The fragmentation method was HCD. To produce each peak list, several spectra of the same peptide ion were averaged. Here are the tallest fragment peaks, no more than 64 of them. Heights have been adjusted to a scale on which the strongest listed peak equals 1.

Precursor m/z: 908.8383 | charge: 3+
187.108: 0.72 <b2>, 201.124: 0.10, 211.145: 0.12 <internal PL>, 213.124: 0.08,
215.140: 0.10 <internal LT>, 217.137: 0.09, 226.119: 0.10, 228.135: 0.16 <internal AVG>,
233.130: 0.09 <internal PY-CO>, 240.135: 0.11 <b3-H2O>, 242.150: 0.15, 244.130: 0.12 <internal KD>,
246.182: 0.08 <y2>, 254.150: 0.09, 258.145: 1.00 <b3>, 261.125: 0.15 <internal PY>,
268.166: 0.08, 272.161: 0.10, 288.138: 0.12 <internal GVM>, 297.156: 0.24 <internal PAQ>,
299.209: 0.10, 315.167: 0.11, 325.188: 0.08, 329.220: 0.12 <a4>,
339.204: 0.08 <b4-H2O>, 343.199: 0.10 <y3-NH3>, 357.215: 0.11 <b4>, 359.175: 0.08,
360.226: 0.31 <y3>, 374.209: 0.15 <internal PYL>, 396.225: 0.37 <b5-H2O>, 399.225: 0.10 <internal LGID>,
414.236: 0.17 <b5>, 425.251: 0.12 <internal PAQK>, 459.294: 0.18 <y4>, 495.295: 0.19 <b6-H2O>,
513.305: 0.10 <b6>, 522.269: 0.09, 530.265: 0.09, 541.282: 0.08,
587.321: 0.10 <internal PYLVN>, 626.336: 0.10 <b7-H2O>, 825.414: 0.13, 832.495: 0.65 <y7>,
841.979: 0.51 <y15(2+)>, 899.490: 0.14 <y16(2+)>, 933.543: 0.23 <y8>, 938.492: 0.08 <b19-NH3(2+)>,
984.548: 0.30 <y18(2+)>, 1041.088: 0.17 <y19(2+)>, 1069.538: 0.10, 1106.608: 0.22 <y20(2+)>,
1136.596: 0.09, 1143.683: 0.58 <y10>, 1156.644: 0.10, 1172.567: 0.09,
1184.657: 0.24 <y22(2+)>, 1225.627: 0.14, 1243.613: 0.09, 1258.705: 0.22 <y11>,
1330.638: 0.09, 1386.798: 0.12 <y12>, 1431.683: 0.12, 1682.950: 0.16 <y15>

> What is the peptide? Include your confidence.
SVAVGVMLGIDPAQKDPLTPYLVNVK
Estimated confidence: 0.99

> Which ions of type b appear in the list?
b2, b3, b4, b5 and b6.

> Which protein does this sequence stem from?
Lipoprotein-releasing system transmembrane protein LolC (lolC, P0ADC3), residues 108 to 133.